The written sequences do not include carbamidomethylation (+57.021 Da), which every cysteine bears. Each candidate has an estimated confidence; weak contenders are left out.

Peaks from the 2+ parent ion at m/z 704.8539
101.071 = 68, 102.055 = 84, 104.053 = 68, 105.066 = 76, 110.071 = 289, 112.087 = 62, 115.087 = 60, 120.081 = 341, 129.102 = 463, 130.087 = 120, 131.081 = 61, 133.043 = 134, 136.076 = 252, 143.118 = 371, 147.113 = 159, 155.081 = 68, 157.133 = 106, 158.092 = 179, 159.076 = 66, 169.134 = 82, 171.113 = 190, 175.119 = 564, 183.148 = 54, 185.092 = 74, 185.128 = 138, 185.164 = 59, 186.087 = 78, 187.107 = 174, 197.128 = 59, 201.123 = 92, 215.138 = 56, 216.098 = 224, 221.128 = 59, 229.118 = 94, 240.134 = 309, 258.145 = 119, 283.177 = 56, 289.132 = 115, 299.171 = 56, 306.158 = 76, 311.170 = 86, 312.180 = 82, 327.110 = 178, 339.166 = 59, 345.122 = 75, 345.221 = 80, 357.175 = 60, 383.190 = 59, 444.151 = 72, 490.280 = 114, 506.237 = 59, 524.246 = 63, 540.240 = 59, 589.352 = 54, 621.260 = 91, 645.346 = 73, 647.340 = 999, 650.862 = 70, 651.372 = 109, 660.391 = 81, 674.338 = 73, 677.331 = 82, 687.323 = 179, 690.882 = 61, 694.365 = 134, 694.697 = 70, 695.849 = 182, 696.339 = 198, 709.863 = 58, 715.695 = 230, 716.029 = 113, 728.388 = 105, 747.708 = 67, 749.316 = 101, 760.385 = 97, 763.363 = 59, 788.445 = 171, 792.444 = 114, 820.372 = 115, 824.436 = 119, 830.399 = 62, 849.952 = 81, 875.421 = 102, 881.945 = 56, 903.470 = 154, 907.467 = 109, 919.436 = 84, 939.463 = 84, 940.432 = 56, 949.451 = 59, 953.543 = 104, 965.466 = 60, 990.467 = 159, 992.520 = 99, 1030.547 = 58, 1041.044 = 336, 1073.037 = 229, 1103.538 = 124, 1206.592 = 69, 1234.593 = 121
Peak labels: 175.119: y1 +R, 306.158: y2 +M, 490.280: y4 +AI, 589.352: y5 +V, 660.391: y6 +A, 788.445: y7 +Q, 903.470: y8 +D, 647.340: y11^2 +SFR, 506.237: b4, 621.260: b5 +D, 749.316: b6 +Q, 820.372: b7 +A, 919.436: b8 +V, 990.467: b9 +A, 1103.538: b10 +I, 1234.593: b11 +M, 158.092: y1-17, 289.132: y2-17, 1206.592: a11, 695.849: precursor-18^2, 696.339: precursor-17^2, 299.171: internal QAV, 101.071: imm(Q), 104.053: imm(M), 112.087: imm(R-17), 120.081: imm(F)
Peptide call: DSFRDQAVAIMR 0.99
Chemical formula: C59H97N19O19S
Monoisotopic mass: 1407.6929 Da
Bond coverage: 9 of 11
Protein: Dipeptidase 1 (Dpep1, P31428)
Position in protein: 17-28
Measured neutral mass: 1407.693 Da
Termini: one end was not made by the enzyme

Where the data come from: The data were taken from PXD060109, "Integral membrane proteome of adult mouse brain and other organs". The origin of the sample is Mus musculus. Sample details: genotype: wild type; material: skeletal muscle; extract: integral membrane fraction (carbonate-extracted); time: adult. Digestion protease: trypsin.